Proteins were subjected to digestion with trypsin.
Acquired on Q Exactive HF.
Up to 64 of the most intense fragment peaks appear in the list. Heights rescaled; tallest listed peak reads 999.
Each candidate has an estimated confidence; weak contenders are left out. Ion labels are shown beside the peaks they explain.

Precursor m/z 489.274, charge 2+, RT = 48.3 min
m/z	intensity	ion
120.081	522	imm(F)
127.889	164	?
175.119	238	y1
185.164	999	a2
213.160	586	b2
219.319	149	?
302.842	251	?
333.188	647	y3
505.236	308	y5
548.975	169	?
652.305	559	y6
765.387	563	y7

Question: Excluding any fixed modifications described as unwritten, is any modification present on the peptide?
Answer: The answer is no.

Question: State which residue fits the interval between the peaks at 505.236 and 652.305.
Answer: The spacing of 147.069 matches phenylalanine (F), whose residue mass is 147.068.

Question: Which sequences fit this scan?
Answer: VLLFGDTGR
Confidence: 99%